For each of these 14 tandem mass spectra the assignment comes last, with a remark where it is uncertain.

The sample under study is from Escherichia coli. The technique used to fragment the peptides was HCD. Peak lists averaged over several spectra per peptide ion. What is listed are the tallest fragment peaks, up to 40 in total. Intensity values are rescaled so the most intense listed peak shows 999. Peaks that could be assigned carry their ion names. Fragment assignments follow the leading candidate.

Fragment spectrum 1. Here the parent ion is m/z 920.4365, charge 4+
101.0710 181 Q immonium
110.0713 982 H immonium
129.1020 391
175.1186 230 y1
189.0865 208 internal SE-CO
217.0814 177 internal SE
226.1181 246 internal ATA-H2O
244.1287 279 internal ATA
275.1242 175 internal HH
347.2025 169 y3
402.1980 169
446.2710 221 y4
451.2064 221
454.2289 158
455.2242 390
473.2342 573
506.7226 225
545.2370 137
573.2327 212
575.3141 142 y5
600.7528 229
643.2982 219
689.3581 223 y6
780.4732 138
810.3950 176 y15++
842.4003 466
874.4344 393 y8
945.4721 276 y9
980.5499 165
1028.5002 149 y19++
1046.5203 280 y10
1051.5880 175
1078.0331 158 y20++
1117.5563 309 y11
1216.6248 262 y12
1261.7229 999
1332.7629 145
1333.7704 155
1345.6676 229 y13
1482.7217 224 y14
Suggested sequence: RSEMCLVM[+15.9949]EQMGLVVEAHHHEVATAGQNEVATR
Est. probability: 50%
Alternative assignments: RSEM[+15.9949]CLVMEQMGLVVEAHHHEVATAGQNEVATR (prob. 20%); RSEMCLVMEQM[+15.9949]GLVVEAHHHEVATAGQNEVATR (prob. 15%)

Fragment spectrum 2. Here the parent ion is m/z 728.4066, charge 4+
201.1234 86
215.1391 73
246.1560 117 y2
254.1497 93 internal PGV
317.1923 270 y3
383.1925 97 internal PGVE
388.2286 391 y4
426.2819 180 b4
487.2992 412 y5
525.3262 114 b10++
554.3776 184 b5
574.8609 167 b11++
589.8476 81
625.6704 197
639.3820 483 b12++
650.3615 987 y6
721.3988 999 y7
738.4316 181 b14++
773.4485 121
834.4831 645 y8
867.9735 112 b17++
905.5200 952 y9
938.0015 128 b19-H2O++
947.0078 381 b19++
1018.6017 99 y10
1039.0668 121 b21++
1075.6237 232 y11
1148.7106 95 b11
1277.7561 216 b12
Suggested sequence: RGVLKPGVELVEPTSGN[+0.9840]TGIALAYVAAAR
Est. probability: 99%

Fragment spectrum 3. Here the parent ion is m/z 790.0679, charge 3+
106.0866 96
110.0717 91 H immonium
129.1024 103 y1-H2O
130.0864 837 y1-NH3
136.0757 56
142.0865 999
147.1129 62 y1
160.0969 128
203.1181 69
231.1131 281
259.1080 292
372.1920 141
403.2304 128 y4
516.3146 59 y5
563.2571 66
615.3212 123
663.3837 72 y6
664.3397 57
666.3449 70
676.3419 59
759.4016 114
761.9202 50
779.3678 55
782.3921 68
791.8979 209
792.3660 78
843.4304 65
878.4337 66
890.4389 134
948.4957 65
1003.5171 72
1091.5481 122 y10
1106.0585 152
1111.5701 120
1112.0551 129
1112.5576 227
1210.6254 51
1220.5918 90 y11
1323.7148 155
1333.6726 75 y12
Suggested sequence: RLGEHN[+0.9840]IDVLEGNEQFINAAK
Est. probability: 90%

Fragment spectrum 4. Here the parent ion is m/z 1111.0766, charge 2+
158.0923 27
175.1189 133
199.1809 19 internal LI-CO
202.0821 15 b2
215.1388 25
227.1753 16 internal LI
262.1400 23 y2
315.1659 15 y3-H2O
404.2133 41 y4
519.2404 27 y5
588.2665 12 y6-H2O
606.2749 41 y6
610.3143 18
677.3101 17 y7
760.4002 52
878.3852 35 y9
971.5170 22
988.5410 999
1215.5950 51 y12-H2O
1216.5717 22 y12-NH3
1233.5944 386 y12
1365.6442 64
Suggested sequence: SNKEIFLRELISNASDAADK
Est. probability: 90%

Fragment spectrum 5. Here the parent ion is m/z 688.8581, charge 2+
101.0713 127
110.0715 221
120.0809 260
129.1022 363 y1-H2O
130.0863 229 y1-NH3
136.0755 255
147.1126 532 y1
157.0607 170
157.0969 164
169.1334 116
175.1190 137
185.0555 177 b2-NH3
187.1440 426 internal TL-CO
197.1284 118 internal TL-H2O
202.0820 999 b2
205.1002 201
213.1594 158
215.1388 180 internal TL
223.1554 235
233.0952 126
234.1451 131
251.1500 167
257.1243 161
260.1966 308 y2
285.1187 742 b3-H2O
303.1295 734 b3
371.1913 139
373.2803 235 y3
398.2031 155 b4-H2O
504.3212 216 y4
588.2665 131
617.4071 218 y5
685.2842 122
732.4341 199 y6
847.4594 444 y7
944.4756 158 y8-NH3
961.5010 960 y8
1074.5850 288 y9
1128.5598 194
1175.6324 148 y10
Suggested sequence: SNTLNN[+0.9840]DIMLIK
Est. probability: 98%

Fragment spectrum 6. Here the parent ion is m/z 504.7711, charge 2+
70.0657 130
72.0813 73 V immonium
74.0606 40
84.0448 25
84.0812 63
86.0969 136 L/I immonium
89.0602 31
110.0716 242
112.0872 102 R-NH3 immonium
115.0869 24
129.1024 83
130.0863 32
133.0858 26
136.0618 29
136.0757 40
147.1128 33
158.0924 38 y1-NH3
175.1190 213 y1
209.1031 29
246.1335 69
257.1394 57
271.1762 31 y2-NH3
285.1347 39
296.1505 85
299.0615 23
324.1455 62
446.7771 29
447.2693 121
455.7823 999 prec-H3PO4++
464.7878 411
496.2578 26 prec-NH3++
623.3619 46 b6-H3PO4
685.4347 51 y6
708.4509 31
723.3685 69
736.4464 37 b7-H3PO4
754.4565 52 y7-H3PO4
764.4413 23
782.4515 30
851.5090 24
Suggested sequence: RS[+79.9663]LNVALR
Est. probability: 99%

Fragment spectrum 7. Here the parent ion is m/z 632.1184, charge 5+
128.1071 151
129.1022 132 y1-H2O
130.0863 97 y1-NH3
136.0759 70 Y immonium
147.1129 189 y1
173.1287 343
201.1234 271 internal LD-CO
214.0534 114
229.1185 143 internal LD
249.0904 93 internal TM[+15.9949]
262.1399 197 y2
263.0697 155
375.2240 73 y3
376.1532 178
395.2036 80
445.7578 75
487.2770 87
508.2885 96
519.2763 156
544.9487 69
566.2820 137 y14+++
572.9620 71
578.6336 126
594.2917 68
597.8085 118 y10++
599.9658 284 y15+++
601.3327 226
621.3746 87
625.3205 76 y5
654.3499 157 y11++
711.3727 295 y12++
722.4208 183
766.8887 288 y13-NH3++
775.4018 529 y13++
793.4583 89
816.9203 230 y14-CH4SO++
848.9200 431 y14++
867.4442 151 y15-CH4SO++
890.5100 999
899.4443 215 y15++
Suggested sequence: SFGGVDGLLAGGEKATM[+15.9949]QNLNDRLASYLDK
Est. probability: 90%

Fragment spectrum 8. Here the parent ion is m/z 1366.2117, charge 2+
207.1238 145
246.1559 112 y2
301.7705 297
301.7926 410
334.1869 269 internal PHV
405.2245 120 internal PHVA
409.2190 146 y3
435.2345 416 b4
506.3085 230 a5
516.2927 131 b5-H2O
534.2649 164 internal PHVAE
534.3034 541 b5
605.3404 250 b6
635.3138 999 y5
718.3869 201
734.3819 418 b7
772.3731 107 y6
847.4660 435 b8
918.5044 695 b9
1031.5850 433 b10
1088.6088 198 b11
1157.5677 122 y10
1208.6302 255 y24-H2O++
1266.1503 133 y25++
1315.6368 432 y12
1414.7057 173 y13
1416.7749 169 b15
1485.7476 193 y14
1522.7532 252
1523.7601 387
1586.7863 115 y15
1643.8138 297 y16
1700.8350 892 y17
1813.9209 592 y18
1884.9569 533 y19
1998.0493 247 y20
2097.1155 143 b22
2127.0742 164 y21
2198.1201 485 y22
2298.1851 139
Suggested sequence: SLPHVAELALGGTAVGTGLNTHPEYAR
Est. probability: 99%

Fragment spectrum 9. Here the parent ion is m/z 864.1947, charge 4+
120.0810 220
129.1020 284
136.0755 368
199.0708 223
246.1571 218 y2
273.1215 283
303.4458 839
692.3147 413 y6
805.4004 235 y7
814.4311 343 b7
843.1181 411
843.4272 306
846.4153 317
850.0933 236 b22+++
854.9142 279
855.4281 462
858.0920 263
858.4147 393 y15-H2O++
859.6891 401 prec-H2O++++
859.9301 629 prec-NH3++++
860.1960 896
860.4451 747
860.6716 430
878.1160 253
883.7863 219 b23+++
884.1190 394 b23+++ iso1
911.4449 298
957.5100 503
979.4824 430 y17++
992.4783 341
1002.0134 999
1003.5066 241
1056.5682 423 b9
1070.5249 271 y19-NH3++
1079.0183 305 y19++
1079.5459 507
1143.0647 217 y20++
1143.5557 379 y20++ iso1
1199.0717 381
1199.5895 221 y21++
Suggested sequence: RTVNTLEIELQAQHSLRDSLENTLTESEAR
Est. probability: 90%

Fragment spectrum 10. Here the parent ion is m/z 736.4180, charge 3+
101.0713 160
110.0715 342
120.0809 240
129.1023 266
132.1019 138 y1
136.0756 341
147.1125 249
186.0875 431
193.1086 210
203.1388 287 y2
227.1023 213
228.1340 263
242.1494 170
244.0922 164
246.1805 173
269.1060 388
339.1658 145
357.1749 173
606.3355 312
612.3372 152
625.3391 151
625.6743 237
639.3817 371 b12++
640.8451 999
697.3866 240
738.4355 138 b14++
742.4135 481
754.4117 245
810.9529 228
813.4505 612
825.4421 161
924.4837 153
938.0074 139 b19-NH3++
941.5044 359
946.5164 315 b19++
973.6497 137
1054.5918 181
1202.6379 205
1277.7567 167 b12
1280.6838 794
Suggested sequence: RGVLKPGVELVEPTSGNTGIAL
Est. probability: 60%

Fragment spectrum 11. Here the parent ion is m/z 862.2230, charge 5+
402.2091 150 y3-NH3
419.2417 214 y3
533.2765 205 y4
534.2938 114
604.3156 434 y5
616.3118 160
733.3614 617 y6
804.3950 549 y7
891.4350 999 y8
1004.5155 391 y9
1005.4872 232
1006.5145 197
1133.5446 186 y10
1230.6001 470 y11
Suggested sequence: SAELLDTMAHDYRQLYQHMAKSSSSLLPELSAEANPFR
Est. probability: 60%

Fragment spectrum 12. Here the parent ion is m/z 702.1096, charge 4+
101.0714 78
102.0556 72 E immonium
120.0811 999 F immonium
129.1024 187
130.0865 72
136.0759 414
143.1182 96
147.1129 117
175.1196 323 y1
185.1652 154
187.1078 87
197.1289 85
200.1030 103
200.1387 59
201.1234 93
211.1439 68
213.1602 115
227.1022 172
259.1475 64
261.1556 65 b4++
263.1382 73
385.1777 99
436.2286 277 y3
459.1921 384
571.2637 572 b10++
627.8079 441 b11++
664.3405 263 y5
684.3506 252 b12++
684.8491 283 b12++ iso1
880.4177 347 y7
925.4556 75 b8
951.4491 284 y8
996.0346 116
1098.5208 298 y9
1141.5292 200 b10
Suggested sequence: RHINTTSDSEILLNIFASELDNFR
Est. probability: 90%

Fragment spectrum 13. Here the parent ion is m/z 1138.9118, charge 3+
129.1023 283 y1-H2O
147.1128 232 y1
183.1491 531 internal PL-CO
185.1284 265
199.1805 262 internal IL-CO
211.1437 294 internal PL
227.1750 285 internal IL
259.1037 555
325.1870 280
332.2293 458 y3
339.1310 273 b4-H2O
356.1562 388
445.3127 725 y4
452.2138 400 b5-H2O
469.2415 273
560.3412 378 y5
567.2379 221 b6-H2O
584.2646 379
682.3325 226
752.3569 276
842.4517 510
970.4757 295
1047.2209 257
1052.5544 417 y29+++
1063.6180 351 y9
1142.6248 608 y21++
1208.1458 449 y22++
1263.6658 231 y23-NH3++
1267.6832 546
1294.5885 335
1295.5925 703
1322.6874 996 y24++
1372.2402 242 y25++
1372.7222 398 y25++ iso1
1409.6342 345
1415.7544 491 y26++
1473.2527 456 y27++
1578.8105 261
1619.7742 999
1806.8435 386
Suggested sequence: SGN[+0.9840]PLDSVTQMGAQVSHGQLETILNYIDIGKK
Est. probability: 75%
Alternative assignments: SGNPLDSVTQ[+0.9840]MGAQVSHGQLETILNYIDIGKK (prob. 10%)

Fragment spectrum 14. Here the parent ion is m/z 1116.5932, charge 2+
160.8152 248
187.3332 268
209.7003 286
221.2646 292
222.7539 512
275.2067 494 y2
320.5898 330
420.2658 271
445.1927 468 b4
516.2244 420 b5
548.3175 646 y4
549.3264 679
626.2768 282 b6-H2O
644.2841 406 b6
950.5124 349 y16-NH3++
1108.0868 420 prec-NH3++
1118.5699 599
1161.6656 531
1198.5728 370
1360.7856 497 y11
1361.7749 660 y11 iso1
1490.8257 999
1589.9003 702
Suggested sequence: SDLEAQVESLKEELLC[+57.0215]LKK
Est. probability: 90%